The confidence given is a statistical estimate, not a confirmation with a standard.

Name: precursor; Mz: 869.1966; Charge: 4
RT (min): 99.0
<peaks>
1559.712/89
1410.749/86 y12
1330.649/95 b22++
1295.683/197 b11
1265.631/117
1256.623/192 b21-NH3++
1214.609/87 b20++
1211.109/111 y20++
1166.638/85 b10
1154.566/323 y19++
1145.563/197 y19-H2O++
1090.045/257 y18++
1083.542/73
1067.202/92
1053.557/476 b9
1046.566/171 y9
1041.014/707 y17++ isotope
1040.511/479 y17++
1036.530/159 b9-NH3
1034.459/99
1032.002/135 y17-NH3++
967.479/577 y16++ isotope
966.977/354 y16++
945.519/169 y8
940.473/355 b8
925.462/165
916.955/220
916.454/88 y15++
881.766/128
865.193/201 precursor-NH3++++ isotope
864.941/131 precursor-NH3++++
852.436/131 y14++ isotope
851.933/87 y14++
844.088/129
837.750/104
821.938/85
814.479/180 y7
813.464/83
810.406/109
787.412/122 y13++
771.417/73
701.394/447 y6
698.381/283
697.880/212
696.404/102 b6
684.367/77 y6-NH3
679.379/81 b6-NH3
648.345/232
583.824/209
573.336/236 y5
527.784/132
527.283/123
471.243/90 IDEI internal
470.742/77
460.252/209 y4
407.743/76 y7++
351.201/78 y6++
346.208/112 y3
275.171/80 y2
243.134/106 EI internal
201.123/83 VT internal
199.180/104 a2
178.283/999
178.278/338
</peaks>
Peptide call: ILNQNIDEIIEVFTEEYHQVTMIQLNAQK, very high
Mods: none | Formula: C154H245N39O50S | Theoretical neutral mass: 3472.7548 Da | Precursor error: +0.7 ppm | Bond coverage: 19 of 28 | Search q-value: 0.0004 | From protein: RsbT co-antagonist protein RsbRD (rsbRD, P54504) | Taxon: Bacillus subtilis

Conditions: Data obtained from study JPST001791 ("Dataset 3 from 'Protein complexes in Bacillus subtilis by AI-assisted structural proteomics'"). Species of origin: Bacillus subtilis subsp. subtilis str. 168. Conditions of this sample: strain: 168; material: cells, soluble proteome; treatment: in-cell crosslinking with DSSO; extract: crosslinked peptides enriched by cation exchange and size exclusion chromatography. Digestion: trypsin. These spectra were measured on Orbitrap Fusion Lumos.